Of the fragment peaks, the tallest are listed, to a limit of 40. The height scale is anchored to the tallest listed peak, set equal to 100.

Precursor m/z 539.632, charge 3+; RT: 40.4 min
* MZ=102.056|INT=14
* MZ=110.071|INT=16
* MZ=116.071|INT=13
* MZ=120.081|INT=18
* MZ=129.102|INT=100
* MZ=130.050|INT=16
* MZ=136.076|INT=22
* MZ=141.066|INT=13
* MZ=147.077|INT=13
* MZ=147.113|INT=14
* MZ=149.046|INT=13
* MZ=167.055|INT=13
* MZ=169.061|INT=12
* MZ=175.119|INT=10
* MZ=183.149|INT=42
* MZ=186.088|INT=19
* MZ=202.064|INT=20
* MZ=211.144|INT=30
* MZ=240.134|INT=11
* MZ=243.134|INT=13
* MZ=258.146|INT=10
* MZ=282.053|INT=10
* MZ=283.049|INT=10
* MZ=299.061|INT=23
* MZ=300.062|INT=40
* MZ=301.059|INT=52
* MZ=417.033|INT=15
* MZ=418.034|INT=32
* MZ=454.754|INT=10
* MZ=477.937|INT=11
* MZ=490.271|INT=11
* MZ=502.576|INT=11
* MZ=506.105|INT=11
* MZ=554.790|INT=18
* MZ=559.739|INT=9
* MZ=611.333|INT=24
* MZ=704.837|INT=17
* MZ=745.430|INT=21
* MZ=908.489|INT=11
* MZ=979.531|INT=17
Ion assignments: 175.119: y(1) +R; 745.430: y(7); 908.489: y(8) +Y; 454.754: y(8)^2; 979.531: y(9) +A; 490.271: y(9)^2; 554.790: y(10)^2 +E; 611.333: y(11)^2 +L; 477.937: y(13)^3 +PL; 186.088: b(2) +AN; 169.061: b(2)-17; 102.056: E immonium; 136.076: Y immonium
First choice: ANPLLEAYGNAKTVR
Chance of being right: 99%
Mods: none
Formula: C71H117N21O22
Calculated mass: 1615.8682 Da
Share of listed intensity explained: 25%
Bond coverage: 7 of 14
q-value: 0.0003
Measured neutral mass: 1615.874 Da

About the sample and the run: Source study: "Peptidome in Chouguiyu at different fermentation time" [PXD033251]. organism=Siniperca chuatsi. The study profiles the peptidome of Chouguiyu, a traditional fermented mandarin fish, after 0, 4 and 8 days of fermentation, with three samples per time point. It aims to identify ACE inhibitory peptides, their precursor proteins, and the microbes whose proteases may form them. Recorded for this sample: material: fermented fish (Chouguiyu); treatment: spontaneous fermentation; time: 8 days fermentation; extract: peptide extract (0.01 M HCl, ethanol deproteinised). Data were acquired on peptides that had not been treated with a protease. Recorded with HCD fragmentation (instrument: Q Exactive HF).